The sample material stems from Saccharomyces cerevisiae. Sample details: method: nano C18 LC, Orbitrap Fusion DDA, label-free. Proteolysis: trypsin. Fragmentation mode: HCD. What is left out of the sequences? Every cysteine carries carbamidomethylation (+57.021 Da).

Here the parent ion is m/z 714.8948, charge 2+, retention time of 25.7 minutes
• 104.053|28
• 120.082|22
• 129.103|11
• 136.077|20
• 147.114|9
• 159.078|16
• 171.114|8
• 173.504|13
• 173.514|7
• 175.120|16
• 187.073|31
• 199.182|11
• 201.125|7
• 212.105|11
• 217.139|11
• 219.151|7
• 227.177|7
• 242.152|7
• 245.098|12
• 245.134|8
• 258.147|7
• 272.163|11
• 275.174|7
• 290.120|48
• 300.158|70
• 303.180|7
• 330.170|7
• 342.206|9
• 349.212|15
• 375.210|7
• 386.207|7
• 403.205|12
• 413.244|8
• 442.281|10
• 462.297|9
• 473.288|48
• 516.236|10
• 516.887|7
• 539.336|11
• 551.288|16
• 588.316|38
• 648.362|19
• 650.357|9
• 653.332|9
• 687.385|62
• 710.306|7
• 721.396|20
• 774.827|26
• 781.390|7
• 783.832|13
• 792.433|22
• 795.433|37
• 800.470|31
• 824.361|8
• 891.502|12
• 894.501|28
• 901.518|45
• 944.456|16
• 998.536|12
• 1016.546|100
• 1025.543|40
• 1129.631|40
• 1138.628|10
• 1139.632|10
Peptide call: GEIIDTLVDGLQR
How sure: 0.99
Modified residues: none | Chemical formula: C61H105N17O22 | Theoretical neutral mass: 1427.7620 Da | Intensity explained: 48% | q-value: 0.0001 | Protein match: Glutamine--fructose-6-phosphate aminotransferase [isomerizing] (GFA1, P14742) | Protein positions: 17-29 | Taxon: Saccharomyces cerevisiae
Ions assigned: 175.120 y1, 303.180 y2, 473.288 y4, 588.316 y5, 687.385 y6, 800.470 y7, 901.518 y8, 1016.546 y9, 1129.631 y10, 187.073 b2, 300.158 b3, 413.244 b4, 998.536 y9-18, 159.078 a2, 272.163 a3, 171.114 internal GL, 199.182 internal II-28, 227.177 internal II, 242.152 internal LQ, 330.170 internal IDT, 342.206 internal IID